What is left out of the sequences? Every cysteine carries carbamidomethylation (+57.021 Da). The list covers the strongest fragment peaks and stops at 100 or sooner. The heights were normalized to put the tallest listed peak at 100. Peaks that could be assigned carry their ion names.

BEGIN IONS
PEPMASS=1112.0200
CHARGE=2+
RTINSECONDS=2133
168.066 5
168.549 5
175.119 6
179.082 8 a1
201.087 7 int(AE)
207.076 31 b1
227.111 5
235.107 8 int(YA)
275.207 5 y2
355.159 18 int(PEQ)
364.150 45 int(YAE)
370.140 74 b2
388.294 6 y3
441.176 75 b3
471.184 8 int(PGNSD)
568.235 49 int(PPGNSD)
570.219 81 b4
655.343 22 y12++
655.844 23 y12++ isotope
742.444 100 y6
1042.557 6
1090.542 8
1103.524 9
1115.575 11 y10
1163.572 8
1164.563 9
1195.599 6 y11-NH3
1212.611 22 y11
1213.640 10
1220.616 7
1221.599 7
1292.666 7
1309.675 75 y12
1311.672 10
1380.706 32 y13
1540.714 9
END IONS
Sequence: [Carbamyl]-YYAELCAPPGNSDPEQLKK, firm
Elemental formula: C97H147N25O33S
Precursor mass error: -2.7 ppm
Intensity explained: 86%
Species: Homo sapiens
Observed mass: 2222.025 Da

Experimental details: This sample is of Homo sapiens origin. Recorded for this sample: material: lung tissue; clinical group: lung squamous cell carcinoma tumor; method: label-free LC-MS/MS, Q Exactive, basic reversed-phase fractionation; fraction: bRPLC fraction 10. Digestion protease: trypsin. MS2 fragmentation method: HCD.